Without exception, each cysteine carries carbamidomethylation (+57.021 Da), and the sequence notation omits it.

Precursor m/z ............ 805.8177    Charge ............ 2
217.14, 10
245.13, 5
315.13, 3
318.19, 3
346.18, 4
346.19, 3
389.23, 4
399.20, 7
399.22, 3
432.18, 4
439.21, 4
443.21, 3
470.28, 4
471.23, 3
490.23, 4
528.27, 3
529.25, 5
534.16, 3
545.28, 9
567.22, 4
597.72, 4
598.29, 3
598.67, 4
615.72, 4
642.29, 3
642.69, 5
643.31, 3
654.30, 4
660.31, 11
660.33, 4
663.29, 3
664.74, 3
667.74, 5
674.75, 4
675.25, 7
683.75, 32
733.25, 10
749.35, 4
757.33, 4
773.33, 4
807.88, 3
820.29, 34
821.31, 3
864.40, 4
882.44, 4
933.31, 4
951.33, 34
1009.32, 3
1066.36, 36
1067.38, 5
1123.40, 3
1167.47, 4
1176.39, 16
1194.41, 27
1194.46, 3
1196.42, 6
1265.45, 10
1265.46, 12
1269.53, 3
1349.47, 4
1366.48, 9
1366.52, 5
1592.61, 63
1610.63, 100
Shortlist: {"MLTAQDMSY(ph)DEAR": "99%"}
Modifications: phosphorylation on Y9
Precursor mass error: +3.4 ppm
Explained intensity: 65%
Source protein: Spectrin beta chain, non-erythrocytic 1 (SPTBN1, Q01082)
Location: 1295-1307
Species: Homo sapiens
Precursor neutral mass: 1609.621 Da
What each peak is:
  490.23 y4
  733.25 y5
  820.29 y6
  951.33 y7
  1066.36 y8
  1194.41 y9
  597.72 y9^2
  1265.45 y10
  1366.48 y11
  683.75 y11^2
  245.13 b2
  346.18 b3
  545.28 b5
  660.31 b6
  933.31 y7-18
  1176.39 y9-18
  1349.47 y11-17
  674.75 y11-18^2
  399.20 b4-18
  642.29 b6-18
  773.33 b7-18
  217.14 a2
  318.19 a3
  1610.63 precursor
  315.13 int. AQD
  675.25 y11-18^2 isotope

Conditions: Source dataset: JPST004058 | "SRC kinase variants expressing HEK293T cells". The sample was sourced from Homo sapiens. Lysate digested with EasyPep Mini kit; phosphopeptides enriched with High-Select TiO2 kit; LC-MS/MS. The sample: strain: HEK293T; material: cell lysate; extract: TiO2 phosphopeptide enrichment. Proteins were subjected to digestion with trypsin.